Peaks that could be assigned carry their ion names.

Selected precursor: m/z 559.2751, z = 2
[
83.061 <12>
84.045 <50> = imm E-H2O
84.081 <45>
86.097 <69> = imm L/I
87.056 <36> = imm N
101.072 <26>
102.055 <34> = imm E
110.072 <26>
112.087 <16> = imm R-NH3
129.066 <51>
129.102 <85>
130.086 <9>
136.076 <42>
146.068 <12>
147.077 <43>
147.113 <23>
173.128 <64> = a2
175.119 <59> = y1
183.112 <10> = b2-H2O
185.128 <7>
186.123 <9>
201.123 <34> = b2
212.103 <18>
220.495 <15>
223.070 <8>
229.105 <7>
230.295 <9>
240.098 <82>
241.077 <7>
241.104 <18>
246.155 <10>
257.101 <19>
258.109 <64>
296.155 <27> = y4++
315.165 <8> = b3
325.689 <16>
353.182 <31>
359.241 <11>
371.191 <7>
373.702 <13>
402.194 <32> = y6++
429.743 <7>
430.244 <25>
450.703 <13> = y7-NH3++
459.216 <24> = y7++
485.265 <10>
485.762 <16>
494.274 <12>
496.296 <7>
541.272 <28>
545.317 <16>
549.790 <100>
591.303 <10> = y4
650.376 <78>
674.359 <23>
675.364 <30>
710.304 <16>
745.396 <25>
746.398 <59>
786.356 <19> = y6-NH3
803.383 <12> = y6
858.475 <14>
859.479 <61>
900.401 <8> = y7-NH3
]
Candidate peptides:
#1 SLNPDEMRR | probable
Modified residues: none | Matched intensity: 30% | Observed mass: 1116.536 Da | Residues whose order the peaks leave open: S1-L2, P4-D5, E6-R8

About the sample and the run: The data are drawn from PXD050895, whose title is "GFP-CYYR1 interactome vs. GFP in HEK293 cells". organism=Homo sapiens. GFP-Trap pull-down from transfected HEK293 lysates, on-bead trypsin/LysC digestion, C18 StageTip desalting; nanoLC (50 cm C18, 91 min gradient) on Q Exactive HF-X, data-dependent top-20 HCD, label-free quantification. Sample details: strain: HEK293; material: cell lysate; extract: GFP-Trap affinity pull-down. The protein sample was treated with trypsin for digestion. Acquired on Q Exactive HF-X with HCD.